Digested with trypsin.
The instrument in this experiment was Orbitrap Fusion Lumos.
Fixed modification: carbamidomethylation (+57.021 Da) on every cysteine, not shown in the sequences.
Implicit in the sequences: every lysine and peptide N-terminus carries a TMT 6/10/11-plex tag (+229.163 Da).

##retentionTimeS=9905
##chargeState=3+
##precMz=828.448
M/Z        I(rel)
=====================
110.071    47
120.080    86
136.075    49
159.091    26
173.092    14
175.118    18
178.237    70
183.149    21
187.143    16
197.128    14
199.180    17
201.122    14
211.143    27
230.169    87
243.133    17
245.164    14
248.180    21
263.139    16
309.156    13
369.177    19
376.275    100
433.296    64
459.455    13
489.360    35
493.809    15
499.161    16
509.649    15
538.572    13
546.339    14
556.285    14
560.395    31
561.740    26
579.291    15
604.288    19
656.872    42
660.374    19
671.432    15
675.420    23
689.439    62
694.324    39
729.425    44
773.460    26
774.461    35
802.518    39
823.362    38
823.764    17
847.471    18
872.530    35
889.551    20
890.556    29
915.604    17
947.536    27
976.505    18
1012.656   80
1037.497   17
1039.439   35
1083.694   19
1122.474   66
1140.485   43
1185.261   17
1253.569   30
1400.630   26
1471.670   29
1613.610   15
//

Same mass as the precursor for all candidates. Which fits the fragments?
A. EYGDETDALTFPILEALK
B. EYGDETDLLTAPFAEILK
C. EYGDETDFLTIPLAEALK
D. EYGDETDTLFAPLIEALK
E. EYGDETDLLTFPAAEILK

Select D (EYGDETDTLFAPLIEALK). Looking at matched b and y ions, we get 12 for A, 7 for B, 10 for C, 16 for D and 7 for E.

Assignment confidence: firm
Peaks accounted for: 376.28 y1; 230.17 whole tag; 120.08 imm(F); 1012.66 y7; 1122.47 b8-H2O; 689.44 y4; 136.08 imm(Y); 1140.49 b8; 802.52 y5; 694.32 b4; 823.36 b5; 489.36 y2; 1039.44 b7; 560.40 y3; 1253.57 b9; 1471.67 b11; 211.14 int(PL); 1400.63 b10; 183.15 int(PL-CO); 1083.69 y8; 243.13 int(IE); 915.60 y6; 579.29 b3; 671.43 y4-H2O